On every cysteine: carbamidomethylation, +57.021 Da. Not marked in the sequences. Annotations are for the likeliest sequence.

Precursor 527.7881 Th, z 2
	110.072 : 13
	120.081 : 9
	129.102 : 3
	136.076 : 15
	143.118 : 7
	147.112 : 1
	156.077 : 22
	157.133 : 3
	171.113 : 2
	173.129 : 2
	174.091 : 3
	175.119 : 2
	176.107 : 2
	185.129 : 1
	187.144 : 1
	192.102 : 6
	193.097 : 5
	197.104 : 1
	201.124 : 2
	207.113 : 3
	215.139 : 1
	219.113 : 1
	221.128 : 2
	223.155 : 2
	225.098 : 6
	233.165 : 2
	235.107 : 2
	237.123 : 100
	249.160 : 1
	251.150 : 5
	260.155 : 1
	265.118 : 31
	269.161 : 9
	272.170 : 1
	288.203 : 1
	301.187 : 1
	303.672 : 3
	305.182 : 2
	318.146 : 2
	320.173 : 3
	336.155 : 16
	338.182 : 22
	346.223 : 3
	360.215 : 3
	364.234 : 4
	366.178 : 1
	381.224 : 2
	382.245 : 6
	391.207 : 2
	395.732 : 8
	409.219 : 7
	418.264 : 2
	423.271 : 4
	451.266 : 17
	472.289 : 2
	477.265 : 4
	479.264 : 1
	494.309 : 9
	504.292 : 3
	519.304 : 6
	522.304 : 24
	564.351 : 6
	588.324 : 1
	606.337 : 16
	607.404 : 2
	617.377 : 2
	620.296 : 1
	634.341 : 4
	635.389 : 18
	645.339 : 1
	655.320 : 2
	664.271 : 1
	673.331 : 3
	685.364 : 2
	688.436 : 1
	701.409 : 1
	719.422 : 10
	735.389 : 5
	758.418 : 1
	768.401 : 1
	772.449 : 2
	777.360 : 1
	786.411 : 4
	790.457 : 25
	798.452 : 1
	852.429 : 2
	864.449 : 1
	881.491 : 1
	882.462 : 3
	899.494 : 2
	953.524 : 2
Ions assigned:
ion	m/z
a2	237.123
b2	265.118
y7	790.457
y1	156.077
internal LSH	338.182
internal LSHL	451.266
y5	606.337
b3	336.155
immonium Y	136.076
immonium H	110.072
y6	719.422
y2	269.161
y7(2+)	395.732
internal ALSH	409.219
y3	382.245
internal SH	225.098
y4	519.304
y2-18	251.150
b7	786.411
y8(2+)	477.265
y3-18	364.234
internal AL-28	157.133
y5(2+)	303.672
y6(2+)	360.215
internal YA-28	207.113
b6	673.331
internal LSH-18	320.173
internal YA	235.107
internal LS	201.124
y7-18	772.449
b3-18	318.146
internal LS-28	173.129
b8	899.494
b6-18	655.320
y8	953.524
a6	645.339
a7	758.418
y5-18	588.324
b7-18	768.401
y4(2+)	260.155
b8-18	881.491
y6-18	701.409
internal AL	185.129
internal SH-28	197.104
Hits: {"TYALSHLIH": "almost certain"}
Calculated mass: 1053.5607 Da | Bonds covered: 8 of 8 | Protein match: Kelch-like protein 33 (KLHL33, A6NCF5) | Taxon: Homo sapiens | Neutral mass: 1053.562 Da | Stretches of unproven order: none

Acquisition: This sample is of Homo sapiens origin. Frag. method: HCD.